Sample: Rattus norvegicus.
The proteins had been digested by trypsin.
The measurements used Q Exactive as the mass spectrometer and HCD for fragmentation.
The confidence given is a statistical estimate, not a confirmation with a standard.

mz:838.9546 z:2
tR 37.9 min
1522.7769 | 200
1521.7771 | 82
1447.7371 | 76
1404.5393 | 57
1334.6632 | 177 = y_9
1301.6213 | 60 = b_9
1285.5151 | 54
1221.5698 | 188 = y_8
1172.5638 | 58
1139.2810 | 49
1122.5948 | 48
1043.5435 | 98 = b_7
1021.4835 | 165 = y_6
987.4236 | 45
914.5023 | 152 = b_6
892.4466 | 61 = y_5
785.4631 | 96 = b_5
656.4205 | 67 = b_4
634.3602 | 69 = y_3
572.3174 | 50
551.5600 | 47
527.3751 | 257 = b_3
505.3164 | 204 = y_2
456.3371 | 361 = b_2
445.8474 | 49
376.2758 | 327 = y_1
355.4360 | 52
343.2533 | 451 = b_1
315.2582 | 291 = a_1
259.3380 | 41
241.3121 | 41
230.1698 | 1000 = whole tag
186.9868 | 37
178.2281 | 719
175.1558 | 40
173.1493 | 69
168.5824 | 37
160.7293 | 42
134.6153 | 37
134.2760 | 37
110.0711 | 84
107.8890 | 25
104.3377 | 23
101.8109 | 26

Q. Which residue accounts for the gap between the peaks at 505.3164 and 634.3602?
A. Peak-to-peak difference 129.0438; matches glutamate (E), residue mass 129.0426.

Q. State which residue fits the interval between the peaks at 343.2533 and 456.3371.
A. The two peaks differ by 113.0838; this matches leucine or isoleucine (L/I), residue mass 113.0841.

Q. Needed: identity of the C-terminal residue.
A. Lysine (K).

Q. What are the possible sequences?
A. (tmt)-LLAEEEEEEK(tmt)
ID confidence: very strong
Alternative assignments: none in contention

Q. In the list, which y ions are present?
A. y1, y2, y3, y5, y6, y8 and y9.